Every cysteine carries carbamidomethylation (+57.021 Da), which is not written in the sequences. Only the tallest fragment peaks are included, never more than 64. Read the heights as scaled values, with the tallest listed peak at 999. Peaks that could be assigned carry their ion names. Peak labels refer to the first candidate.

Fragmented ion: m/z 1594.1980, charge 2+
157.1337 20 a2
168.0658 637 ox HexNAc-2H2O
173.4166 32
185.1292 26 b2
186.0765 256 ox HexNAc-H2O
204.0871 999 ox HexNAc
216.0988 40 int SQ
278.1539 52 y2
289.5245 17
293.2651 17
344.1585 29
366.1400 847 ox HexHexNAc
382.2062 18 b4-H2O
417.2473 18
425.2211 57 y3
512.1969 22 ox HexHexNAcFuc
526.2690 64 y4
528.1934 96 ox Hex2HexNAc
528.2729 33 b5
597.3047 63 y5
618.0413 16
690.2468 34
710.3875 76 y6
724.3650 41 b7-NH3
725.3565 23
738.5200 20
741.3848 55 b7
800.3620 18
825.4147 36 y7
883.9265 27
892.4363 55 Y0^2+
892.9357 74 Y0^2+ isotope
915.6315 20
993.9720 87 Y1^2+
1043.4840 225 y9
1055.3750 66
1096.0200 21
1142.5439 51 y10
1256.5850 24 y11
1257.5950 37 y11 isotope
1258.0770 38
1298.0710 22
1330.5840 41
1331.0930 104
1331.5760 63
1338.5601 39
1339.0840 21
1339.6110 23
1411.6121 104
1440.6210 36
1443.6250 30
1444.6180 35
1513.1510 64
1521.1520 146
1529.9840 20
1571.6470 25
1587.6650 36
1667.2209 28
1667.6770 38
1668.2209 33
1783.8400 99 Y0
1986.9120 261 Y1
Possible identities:
1) ALSQQNVSMDLATFMK carrying about 1404 Da of N-glycan of unsettled composition (confidence 0.90)

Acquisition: Species: Homo sapiens. The study maps the protease cleavage sites that release shed mesothelin (MSLN) from cells, to support an antibody and CAR T cells that bind the juxta-membrane region. Shed MSLN was immunoaffinity-purified from patient ascites, fractionated and trypsin-digested to identify its C-terminal ends by LC-MS. Recorded for this sample: extract: anti-MSLN affinity-purified shed MSLN, trypsin digest; fraction: pooled fractions. The proteins were cleaved with trypsin. The data come from Orbitrap Fusion.